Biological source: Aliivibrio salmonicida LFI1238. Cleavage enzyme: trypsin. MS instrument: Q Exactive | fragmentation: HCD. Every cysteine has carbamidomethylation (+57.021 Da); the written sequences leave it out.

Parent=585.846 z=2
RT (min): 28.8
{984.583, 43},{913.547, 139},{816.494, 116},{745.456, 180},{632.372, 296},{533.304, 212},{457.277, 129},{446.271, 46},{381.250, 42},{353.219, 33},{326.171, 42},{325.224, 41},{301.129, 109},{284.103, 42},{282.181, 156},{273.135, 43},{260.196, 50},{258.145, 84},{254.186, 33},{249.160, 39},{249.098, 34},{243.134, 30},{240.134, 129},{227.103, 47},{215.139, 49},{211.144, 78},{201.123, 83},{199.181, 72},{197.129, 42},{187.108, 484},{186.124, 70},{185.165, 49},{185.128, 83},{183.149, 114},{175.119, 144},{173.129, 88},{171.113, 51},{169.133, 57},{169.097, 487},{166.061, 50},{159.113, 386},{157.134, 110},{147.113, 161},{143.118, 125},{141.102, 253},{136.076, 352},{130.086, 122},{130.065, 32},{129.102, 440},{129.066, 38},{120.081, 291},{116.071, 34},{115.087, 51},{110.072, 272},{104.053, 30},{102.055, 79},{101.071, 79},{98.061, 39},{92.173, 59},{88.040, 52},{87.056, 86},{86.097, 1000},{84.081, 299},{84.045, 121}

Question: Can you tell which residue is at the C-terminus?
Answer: That is arginine (R).

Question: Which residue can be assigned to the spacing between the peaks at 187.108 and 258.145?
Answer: The step is 71.037; alanine (A) has residue mass 71.037 and matches it.

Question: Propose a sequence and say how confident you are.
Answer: SVAPAIVSASIR [almost certain, 99%]

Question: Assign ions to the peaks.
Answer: imm L/I (86.10) | b2-H2O (169.10) | b2 (187.11) | a2 (159.11) | y6 (632.37) | y5 (533.30) | y7 (745.46) | int. PAI (282.18) | y1 (175.12) | y9 (913.55) | b3-H2O (240.13) | y9(2+) (457.28) | int. VA-CO (143.12) | y8 (816.49) | int. AI-CO (157.13) | int. SI-CO (173.13) | b3 (258.15) | int. AI (185.13) | int. SI (201.12) | int. VA (171.11) | y4 (446.27) | y10 (984.58) | int. PAIV (381.25) | int. APAI (353.22)

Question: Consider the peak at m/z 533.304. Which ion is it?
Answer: For m/z 533.304, the assignment is y5: the last 5 residues (SASIR), charge 1+.

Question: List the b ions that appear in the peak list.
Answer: b2 and b3.

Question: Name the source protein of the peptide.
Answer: 2-amino-3-ketobutyrate coenzyme A ligase (kbl, B6ESA3), residues 276 to 287.